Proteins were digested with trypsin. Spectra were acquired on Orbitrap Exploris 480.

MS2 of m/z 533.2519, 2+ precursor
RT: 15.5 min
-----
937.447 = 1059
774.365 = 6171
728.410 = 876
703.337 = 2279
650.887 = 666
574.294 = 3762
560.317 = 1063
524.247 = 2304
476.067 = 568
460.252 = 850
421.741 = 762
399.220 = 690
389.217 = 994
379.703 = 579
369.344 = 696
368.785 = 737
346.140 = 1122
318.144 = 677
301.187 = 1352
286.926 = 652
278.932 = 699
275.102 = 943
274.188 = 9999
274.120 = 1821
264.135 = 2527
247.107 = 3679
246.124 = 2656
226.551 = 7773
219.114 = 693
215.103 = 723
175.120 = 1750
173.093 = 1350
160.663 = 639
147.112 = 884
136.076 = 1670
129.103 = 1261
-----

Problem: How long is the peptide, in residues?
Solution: The peptide is 9 residues long.

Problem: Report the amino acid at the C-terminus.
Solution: Arginine, R.

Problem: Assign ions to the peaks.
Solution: y1 at 175.120 | y2 at 274.188 | y3 at 389.217 | y4 at 460.252 | y5 at 574.294 | y6 at 703.337 | y7 at 774.365 | y8 at 937.447 | b2-H2O at 274.120 | b2-NH3 at 275.102 | b3-NH3 at 346.140 | a2 at 264.135 | precursor-H2O++ at 524.247 | internal DV at 215.103 | imm. Y at 136.076

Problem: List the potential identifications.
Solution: QYAENADVR
ID confidence: firm, 99%

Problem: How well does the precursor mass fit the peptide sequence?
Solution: Expected m/z 533.2516; deviation +0.5 ppm.

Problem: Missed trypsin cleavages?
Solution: No site was missed.

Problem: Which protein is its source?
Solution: NAD-binding protein (FOMPIDRAFT_1166908, S8DUX9, Fomitopsis schrenkii), residues 218 to 226 (shared; other genes: 1).

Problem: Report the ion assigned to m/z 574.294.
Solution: The peak at m/z 574.294 is y5: the last 5 residues (NADVR), charge 1+.